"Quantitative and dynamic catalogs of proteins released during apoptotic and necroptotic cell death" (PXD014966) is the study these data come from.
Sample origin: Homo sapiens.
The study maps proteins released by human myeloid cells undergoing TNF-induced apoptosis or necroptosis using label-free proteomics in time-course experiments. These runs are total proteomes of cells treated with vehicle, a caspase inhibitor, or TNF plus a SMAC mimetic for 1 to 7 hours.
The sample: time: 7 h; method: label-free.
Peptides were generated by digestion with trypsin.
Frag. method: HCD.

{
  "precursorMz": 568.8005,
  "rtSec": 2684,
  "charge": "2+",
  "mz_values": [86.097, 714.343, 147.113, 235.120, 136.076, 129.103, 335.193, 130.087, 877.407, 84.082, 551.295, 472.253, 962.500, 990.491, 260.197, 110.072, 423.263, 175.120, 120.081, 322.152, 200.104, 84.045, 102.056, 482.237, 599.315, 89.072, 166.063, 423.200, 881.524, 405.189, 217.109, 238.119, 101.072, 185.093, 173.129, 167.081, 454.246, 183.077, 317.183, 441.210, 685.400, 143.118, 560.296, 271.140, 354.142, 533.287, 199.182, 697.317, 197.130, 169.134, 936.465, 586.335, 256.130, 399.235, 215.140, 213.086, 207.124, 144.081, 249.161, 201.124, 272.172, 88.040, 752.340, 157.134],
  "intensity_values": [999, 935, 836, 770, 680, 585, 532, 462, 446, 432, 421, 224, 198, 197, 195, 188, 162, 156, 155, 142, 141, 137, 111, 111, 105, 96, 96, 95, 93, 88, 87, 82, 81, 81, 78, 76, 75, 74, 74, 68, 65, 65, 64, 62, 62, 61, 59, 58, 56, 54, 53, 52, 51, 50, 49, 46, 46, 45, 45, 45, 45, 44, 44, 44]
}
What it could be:
1. RLEAEDYLK: 98%
Calculated mass: 1135.5873 Da; Share of listed intensity explained: 57%; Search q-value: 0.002; Organism: Homo sapiens; Order not fixed by the main ion series: R1-E3, A4-E5
Interpreted peaks:
m/z 86.097: L/I immonium
m/z 714.343: b6
m/z 147.113: y1
m/z 136.076: Y immonium
m/z 129.103: y1-H2O
m/z 130.087: y1-NH3
m/z 877.407: b7
m/z 84.082: K-NH3 immonium
m/z 962.500: a8
m/z 990.491: b8
m/z 260.197: y2
m/z 423.263: y3
m/z 84.045: E-H2O immonium
m/z 102.056: E immonium
m/z 482.237: y8-NH3(2+)
m/z 599.315: b5
m/z 697.317: b6-NH3
m/z 399.235: b3
m/z 88.040: D immonium